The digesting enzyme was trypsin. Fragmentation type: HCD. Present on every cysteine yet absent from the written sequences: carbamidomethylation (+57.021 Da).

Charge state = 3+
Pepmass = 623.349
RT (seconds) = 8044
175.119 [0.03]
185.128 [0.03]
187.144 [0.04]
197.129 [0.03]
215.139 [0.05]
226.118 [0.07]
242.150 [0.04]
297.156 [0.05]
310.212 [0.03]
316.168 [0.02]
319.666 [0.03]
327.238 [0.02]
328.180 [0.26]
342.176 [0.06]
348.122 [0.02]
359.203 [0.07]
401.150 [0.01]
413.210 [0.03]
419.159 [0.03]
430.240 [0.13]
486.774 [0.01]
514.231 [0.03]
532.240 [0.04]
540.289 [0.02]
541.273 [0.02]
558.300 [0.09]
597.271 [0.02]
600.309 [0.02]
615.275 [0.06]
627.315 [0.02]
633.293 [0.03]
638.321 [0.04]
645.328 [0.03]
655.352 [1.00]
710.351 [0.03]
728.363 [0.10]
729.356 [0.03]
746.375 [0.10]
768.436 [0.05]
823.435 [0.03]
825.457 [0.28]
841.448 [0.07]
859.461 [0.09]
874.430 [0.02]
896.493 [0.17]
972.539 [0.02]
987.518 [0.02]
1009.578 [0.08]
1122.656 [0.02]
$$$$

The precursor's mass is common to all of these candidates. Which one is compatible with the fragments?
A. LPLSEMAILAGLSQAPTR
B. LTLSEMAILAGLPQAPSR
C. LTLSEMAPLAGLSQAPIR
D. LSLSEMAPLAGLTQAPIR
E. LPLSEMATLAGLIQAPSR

Answer: B (LTLSEMAILAGLPQAPSR). Tally of matched b and y ions: 1 for A, 15 for B, 4 for C, 1 for D and 4 for E.

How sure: secure
Peak identities:
y1+: 175.119
y3+: 359.203
y4+: 430.240
y5+: 558.300
y6+: 655.352
y6++: 328.180
y7+: 768.436
y8+: 825.457
y9+: 896.493
y10+: 1009.578
y11+: 1122.656
b2+: 215.139
b7+: 746.375
b8+: 859.461
b9+: 972.539
y3-NH3+: 342.176
y4-NH3+: 413.210
y5-H2O+: 540.289
y5-NH3+: 541.273
y6-NH3+: 638.321
y6-NH3++: 319.666
b2-H2O+: 197.129
b3-H2O+: 310.212
b7-H2O+: 728.363
b8-H2O+: 841.448
a2+: 187.144
internal AI: 185.128
internal PQ: 226.118
internal LAG: 242.150
internal PQA: 297.156
internal MAI: 316.168
internal SEM: 348.122
internal SEMA: 419.159